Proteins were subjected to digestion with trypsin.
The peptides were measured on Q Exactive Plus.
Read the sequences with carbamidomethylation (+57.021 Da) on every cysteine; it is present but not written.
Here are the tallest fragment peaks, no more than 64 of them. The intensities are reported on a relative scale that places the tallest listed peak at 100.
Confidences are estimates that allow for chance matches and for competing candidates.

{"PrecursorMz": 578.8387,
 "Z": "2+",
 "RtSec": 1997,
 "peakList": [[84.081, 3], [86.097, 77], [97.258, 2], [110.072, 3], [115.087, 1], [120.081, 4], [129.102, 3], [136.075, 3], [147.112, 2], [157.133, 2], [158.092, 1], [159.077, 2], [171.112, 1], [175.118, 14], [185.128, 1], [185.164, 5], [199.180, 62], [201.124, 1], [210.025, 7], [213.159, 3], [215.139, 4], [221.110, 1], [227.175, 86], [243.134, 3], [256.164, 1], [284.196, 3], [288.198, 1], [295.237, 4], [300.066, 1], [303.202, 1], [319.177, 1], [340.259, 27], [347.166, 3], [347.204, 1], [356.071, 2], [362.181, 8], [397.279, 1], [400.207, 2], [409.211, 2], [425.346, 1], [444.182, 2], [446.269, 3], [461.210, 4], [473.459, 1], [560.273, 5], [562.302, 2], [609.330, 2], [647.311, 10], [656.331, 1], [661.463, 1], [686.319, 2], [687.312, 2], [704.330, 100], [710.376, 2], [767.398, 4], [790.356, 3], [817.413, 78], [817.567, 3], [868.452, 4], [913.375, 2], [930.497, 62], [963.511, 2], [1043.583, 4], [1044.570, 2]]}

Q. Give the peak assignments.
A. 175.118: y1+, 347.166: y3+, 461.210: y4+, 560.273: y5+, 647.311: y6+, 704.330: y7+, 817.413: y8+, 409.211: y8++, 930.497: y9+, 1043.583: y10+, 227.175: b2+, 340.259: b3+, 158.092: y1-NH3+, 444.182: y4-NH3+, 686.319: y7-H2O+, 400.207: y8-H2O++, 199.180: a2+, 171.112: IG internal, 284.196: IIG internal, 397.279: LIIG internal, 86.097: imm(L/I)

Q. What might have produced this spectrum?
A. {"ILIIGSVNGDR": "99%"}

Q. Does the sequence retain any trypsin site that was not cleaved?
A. No missed sites.

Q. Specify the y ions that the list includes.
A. y1, y3, y4, y5, y6, y7, y8, y9 and y10.

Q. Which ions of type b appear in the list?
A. b2 and b3.